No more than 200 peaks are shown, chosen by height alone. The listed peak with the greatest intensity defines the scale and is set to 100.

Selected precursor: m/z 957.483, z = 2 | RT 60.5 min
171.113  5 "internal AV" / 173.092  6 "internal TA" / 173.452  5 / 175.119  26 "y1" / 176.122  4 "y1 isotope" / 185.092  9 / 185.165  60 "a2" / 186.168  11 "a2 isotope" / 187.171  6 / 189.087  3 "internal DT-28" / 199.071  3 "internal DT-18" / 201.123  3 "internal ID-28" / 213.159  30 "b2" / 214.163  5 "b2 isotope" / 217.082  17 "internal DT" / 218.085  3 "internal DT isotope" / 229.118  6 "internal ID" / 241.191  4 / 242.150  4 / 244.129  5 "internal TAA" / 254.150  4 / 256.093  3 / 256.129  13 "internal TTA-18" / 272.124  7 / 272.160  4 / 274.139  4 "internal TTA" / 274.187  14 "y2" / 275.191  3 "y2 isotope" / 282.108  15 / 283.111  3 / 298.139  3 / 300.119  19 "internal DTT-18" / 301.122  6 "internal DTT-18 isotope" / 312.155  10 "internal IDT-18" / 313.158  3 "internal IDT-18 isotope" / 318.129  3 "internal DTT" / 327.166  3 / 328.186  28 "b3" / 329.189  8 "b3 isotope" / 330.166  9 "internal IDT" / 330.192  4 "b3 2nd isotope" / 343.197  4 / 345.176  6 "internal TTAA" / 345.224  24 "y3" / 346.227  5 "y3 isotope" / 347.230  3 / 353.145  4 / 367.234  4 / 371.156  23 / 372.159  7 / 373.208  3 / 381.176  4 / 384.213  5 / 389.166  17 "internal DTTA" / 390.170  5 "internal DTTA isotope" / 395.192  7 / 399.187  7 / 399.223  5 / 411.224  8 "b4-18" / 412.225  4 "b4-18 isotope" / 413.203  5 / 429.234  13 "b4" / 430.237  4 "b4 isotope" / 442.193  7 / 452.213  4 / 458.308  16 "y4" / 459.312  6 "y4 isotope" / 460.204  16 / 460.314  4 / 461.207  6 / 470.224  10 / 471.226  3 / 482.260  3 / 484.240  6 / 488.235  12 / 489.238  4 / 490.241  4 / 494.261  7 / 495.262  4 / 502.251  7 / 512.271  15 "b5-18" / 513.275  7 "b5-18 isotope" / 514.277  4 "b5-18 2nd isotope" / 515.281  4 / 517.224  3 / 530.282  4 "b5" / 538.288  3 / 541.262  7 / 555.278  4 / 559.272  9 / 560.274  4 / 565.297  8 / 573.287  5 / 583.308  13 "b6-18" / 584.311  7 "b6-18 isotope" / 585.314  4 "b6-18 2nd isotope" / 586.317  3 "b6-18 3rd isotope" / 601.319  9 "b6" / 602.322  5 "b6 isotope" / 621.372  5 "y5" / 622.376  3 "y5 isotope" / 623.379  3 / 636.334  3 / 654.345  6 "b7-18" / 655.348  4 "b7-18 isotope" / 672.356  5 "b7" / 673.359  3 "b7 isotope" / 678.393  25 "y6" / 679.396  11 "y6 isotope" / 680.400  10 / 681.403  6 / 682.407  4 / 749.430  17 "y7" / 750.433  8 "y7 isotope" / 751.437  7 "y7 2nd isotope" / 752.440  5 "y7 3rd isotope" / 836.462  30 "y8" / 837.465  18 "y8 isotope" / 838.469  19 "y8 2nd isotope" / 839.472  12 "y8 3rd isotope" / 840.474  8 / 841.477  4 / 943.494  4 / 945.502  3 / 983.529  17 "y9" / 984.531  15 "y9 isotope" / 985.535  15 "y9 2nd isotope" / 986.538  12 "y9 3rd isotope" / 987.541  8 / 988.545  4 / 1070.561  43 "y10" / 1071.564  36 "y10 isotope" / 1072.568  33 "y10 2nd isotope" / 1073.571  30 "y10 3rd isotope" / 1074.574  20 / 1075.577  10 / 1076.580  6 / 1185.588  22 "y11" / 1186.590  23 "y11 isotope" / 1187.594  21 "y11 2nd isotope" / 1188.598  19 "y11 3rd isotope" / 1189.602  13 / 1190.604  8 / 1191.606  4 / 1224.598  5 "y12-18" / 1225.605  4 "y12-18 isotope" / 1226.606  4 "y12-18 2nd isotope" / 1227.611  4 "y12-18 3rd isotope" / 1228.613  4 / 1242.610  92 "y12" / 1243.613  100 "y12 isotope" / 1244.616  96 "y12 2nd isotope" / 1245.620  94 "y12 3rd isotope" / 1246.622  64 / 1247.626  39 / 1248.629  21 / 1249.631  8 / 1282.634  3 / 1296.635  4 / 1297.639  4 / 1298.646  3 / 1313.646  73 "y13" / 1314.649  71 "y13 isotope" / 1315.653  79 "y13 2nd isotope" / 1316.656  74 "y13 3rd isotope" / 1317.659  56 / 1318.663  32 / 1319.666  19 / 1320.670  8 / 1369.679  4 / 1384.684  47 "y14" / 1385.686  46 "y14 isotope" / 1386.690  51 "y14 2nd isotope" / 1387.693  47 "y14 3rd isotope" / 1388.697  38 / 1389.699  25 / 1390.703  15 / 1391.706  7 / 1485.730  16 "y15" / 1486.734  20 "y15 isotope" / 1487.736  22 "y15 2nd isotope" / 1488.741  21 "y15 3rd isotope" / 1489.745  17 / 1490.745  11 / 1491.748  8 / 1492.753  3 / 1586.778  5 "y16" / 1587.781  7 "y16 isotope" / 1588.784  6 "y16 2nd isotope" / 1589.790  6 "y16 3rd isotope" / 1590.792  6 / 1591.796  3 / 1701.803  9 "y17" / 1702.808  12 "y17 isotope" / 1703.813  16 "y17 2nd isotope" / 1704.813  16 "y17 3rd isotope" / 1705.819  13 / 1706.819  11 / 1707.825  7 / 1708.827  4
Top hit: VIDTTAAGDSFSAGYLAVR, probability 0.99
PTMs: none; Calculated mass: 1912.9531 Da; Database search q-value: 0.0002; Species: Escherichia coli; Stretches of unproven order: V1-I2

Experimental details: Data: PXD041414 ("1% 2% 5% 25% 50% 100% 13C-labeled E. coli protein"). The sample was sourced from Escherichia coli. Recorded for this sample: material: cells; medium: M9 minimal medium with glucose; extract: TCA-acetone protein extract, FASP tryptic digest; treatment: 13C-glucose labelling; dose: 5% 13C atom abundance. Digestion enzyme: trypsin. Fragmentation was carried out by HCD, with Orbitrap Fusion as the instrument.